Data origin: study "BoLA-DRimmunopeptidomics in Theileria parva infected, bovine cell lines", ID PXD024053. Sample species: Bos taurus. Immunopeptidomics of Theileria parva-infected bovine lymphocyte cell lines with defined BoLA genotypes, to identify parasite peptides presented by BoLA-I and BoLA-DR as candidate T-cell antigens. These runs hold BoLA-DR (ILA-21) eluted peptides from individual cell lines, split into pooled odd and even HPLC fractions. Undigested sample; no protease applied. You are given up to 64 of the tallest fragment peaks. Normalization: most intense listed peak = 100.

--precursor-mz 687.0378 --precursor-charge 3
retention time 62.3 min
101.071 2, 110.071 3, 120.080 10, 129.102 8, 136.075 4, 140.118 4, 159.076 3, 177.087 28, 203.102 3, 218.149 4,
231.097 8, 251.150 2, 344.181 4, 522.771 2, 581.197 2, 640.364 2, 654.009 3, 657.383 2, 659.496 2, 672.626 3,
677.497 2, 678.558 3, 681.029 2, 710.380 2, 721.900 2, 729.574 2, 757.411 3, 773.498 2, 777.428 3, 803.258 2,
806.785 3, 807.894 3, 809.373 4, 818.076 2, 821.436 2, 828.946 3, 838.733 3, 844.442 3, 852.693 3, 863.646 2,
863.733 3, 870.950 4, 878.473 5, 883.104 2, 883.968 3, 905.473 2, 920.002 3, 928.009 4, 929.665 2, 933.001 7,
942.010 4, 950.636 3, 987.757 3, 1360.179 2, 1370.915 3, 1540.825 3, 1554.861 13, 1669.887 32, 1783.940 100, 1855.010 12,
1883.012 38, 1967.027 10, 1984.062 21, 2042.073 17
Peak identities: 177.09: y2 +TG, 231.10: b2 +TE, 344.18: b3 +L, 757.41: b7, 844.44: b8 +S, 1554.86: b14, 1669.89: b15 +D, 1783.94: b16 +N, 1883.01: b17 +V, 942.01: b17^2, 1984.06: b18 +T, 159.08: y2-H2O, 883.97: b16-NH3^2, 933.00: b17-H2O^2, 1967.03: b18-NH3, 203.10: a2, 1855.01: a17, 681.03: p-H2O^3, 101.07: immonium Q
Match: TELADKVSKLQVELDNVTG
Confidence: 99%
Molecular formula: C88H151N23O33; Theoretical neutral mass: 2058.0845 Da; Bonds covered: 9 of 18; Measured neutral mass: 2058.092 Da; Order not shown by the fragments: T1-E2, A4-V7, K9-L14